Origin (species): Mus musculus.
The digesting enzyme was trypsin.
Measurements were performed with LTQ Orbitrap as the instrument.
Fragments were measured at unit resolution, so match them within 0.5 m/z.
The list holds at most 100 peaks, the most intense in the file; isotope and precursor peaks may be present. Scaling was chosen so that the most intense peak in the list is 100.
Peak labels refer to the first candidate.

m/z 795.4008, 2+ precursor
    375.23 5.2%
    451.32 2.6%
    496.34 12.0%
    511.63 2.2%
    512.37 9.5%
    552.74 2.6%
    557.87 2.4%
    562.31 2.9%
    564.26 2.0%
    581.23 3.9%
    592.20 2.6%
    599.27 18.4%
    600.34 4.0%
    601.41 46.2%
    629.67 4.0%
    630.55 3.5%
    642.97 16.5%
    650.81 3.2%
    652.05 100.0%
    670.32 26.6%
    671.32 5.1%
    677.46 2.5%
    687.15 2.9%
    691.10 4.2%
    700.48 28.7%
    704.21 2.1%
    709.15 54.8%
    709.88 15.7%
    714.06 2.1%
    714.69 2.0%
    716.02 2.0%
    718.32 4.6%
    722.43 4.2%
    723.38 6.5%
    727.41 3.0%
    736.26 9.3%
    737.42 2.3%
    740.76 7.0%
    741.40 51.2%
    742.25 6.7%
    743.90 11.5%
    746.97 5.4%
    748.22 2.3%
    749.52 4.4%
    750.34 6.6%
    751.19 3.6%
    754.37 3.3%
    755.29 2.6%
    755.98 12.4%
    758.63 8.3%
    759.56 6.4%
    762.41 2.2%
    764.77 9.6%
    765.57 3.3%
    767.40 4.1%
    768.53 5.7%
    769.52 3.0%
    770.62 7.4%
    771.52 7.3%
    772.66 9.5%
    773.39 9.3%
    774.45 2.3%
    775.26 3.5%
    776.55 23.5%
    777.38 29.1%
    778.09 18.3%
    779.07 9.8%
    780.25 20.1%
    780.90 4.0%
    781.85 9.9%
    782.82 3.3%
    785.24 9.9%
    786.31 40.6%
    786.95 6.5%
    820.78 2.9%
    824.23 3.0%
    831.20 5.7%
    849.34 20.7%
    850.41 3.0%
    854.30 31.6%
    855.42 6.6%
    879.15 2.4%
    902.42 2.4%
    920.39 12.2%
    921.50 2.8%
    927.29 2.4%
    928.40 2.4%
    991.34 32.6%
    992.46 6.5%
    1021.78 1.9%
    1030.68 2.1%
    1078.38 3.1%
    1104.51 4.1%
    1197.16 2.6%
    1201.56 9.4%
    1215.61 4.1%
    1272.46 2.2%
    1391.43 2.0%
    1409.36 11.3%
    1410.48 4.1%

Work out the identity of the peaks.
375.23 → y3
496.34 → y9++ or b10++
512.37 → y4
599.27 → y5 or b6
601.41 → y11++
642.97 → y12-H2O++
652.05 → y12++
670.32 → y6
671.32 → y6 isotope
700.48 → y13-H2O++
709.15 → y13++
718.32 → b7-H2O
723.38 → y7-H2O
736.26 → b7
737.42 → b7 isotope
741.40 → y7
742.25 → y7 isotope
786.31 → prec-H2O++
849.34 → b8
850.41 → b8 isotope
854.30 → y8
855.42 → y8 isotope
902.42 → b9-H2O
920.39 → b9
921.50 → b9 isotope
991.34 → y9 or b10
1078.38 → b11
1104.51 → y10
1201.56 → y11
1215.61 → b12
1272.46 → b13
1409.36 → b14
1410.48 → b14 isotope

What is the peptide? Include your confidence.
GDDTPLHLAASHGHR(+6)
Confidence: secure

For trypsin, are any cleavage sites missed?
Missed sites: 0.

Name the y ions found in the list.
y3, y4, y6, y7, y8, y10, y11, y12 and y13.

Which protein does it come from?
Scaffold protein ILK (Ilk, O55222), residues 66 to 80.

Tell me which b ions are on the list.
b7, b8, b9, b11, b12, b13 and b14.